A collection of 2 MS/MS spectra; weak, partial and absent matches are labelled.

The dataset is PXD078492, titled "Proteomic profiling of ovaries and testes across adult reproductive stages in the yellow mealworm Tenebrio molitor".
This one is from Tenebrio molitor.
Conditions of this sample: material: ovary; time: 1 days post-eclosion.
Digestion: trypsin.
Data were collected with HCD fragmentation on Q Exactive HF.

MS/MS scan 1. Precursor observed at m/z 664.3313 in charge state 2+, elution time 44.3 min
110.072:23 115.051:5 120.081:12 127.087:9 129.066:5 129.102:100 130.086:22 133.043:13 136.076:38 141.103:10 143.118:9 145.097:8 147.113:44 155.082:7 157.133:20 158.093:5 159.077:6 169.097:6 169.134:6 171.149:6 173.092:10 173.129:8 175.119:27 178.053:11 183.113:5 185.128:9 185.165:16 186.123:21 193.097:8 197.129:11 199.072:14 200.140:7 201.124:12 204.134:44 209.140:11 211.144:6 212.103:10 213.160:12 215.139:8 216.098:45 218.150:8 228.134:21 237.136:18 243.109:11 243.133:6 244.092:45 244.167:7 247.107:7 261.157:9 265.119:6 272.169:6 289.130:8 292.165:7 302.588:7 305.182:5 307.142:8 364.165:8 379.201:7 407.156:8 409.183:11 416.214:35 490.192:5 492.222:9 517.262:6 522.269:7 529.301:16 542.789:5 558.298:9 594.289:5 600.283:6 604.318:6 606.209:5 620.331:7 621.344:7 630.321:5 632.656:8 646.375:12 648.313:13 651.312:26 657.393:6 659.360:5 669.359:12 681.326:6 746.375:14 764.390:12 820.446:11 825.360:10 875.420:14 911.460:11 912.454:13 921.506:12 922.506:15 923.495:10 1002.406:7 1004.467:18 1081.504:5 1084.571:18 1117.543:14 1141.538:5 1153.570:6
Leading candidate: [+57.0215]-GEYTYKLPDGK
Conf.: leaning
Alternative assignments: GE[+57.0215]YTYKLPDGK [doubtful]
Annotated peaks for the leading candidate: 115.051: b1; 129.102: y1-H2O; 130.086: y1-NH3; 136.076: imm Y; 147.113: y1; 186.123: y2-H2O; 204.134: y2; 216.098: a2; 244.092: b2; 407.156: b3; 416.214: y4; 490.192: b4-H2O; 529.301: y5; 542.789: y9++; 657.393: y6; 820.446: y7; 912.454: b7; 921.506: y8; 1084.571: y9

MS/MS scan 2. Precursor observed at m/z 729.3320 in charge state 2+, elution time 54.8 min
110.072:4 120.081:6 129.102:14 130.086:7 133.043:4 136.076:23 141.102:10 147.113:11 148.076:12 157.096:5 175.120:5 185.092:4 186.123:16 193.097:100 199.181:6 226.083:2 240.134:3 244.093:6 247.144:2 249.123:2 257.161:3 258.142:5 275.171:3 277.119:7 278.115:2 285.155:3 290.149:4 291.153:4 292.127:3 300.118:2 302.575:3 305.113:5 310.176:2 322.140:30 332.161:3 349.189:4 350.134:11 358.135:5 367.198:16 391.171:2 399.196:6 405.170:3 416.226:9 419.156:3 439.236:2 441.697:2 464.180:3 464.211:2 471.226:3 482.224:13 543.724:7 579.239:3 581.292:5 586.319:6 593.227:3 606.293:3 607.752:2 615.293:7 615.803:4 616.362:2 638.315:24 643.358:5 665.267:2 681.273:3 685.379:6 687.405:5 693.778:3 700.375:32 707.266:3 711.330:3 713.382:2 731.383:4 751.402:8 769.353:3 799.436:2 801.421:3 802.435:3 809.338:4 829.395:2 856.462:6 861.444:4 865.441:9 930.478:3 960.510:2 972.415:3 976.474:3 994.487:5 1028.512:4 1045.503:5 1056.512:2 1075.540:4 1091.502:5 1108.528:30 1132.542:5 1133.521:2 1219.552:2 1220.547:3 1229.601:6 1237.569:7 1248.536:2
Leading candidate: [+57.0215]-YENENIGVDGYK
Conf.: fairly confident
Annotated peaks: 129.102: y1-H2O; 130.086: y1-NH3; 136.076: imm Y; 147.113: y1; 157.096: int GV; 193.097: a1; 226.083: int EN-H2O; 244.093: int EN; 285.155: int NIG; 310.176: y2; 322.140: a2; 349.189: y3-H2O; 350.134: b2; 358.135: int NEN; 367.198: y3; 464.180: b3; 464.211: y4-H2O; 482.224: y4; 581.292: y5; 593.227: b4; 638.315: y6; 707.266: b5; 751.402: y7; 865.441: y8; 976.474: y9-H2O; 994.487: y9; 1091.502: y10-NH3; 1108.528: y10; 1219.552: y11-H2O; 1220.547: y11-NH3; 1237.569: y11